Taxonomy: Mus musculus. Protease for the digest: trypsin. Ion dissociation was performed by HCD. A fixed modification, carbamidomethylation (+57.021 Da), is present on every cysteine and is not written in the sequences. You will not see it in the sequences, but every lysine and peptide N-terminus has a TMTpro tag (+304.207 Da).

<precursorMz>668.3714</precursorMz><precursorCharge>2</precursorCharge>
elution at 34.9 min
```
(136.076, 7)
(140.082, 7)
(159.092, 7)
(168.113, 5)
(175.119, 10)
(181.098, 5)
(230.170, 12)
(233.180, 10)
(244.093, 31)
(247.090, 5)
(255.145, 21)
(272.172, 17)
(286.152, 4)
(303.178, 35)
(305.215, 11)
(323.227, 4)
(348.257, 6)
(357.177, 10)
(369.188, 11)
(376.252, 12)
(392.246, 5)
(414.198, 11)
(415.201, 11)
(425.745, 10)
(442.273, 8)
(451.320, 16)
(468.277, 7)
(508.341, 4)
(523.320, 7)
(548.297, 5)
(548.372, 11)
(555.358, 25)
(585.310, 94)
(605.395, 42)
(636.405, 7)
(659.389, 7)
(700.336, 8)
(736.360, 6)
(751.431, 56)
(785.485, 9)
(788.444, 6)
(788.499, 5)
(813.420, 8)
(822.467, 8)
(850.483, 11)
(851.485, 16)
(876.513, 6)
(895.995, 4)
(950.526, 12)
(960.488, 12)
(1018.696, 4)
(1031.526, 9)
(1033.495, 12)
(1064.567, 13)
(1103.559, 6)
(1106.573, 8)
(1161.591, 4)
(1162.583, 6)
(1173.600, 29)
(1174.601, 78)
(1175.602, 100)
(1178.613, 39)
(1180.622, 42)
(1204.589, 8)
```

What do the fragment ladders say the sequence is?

The precursor sits at m/z 668.3714 with charge 2+, so the neutral mass is 1334.728 Da.

y series, C-terminal end first, starting from the mass of water plus a proton (19.018):
y1 175.119: +156.101 = R
y2 272.172: +97.053 = P
y? 585.310: +313.138 = unidentified residues
y? 700.336: +115.026 = D
y? 813.420: +113.084 = L/I
y? 960.488: +147.068 = F
Intact peptide (MH+) less the final y ion: 375.25 = A with the terminal +304.21

b-ion ladder, read starting at the N-terminus, from a single proton (1.007):
b1 376.252: +375.245 = A with the terminal +304.21
b2 523.320: +147.068 = F
b3 636.405: +113.085 = L/I
b4 751.431: +115.026 = D
b5 822.467: +71.036 = A
b6 950.526: +128.059 = Q
b7 1064.567: +114.041 = N
MH+ less water exceeds the last b ion by 253.16, corresponding to a gap that may be P + R (this step gives no order)

Matched to AFLDAQNPR, 1334.727 Da calc. These steps cannot tell L from I.

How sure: 99%
Fragment ions:
| m/z | ion |
|---|---|
| 175.119 | y1 |
| 272.172 | y2 |
| 585.310 | y5 |
| 700.336 | y6 |
| 813.420 | y7 |
| 960.488 | y8 |
| 376.252 | b1 |
| 523.320 | b2 |
| 636.405 | b3 |
| 751.431 | b4 |
| 822.467 | b5 |
| 950.526 | b6 |
| 1064.567 | b7 |
| 255.145 | y2-NH3 |
| 369.188 | y3-NH3 |
| 348.257 | a1 |
| 305.215 | intact tag |